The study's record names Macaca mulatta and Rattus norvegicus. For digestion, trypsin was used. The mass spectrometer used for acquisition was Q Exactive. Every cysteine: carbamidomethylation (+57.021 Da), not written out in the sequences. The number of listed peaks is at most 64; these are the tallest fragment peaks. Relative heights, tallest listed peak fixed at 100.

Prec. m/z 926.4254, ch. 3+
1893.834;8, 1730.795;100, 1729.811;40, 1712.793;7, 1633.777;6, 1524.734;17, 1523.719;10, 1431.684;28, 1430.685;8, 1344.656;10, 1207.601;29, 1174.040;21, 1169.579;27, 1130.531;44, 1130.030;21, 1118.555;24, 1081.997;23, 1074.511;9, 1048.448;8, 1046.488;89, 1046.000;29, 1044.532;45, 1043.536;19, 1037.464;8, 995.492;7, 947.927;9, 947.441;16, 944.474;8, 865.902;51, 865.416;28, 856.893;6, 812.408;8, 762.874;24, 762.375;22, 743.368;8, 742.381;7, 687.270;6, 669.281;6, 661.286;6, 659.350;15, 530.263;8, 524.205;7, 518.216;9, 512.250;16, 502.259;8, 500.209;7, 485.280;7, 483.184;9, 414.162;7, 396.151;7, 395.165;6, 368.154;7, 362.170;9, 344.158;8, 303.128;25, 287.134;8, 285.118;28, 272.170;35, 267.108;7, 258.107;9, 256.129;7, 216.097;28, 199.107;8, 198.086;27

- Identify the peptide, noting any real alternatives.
  GSASQSPAPTYPSDSHYTSLEQ[+0.9840]NVPR (0.90)

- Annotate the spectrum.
  1730.795 is y(15), 1046.488 is y(18)++, 865.902 is y(15)++, 1044.532 is y(9), 1130.531 is y(20)++, 272.170 is y(2), 1207.601 is y(10), 1431.684 is y(12), 216.097 is b(3), 285.118 is b(4)-H2O, 198.086 is b(3)-H2O, 303.128 is b(4), 1081.997 is y(19)++, 1174.040 is y(21)++, 947.441 is y(16)++, 1344.656 is y(11), 518.216 is b(6), 362.170 is internal PTY, 1037.464 is y(18)-H2O++, 199.107 is internal PT, 1893.834 is y(16), 344.158 is internal PTY-H2O, 530.263 is internal PAPTY, 743.368 is y(6), 287.134 is internal ASQ, 414.162 is b(5)-NH3, 1712.793 is y(15)-H2O, 500.209 is b(6)-H2O, 485.280 is y(4), 256.129 is internal SPA, 661.286 is internal PTYPSD, 687.270 is internal PSDSHY, 669.281 is b(8)-NH3, 1633.777 is y(14), 856.893 is y(15)-H2O++

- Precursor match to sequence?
  Since the calculated m/z is 926.4265, the error works out to -1.2 ppm.

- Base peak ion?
  mz=1730.795; ion=y(15); description=the last 15 residues (PSDSHYTSLEQNVPR), charge 1+

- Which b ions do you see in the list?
  b3, b4 and b6.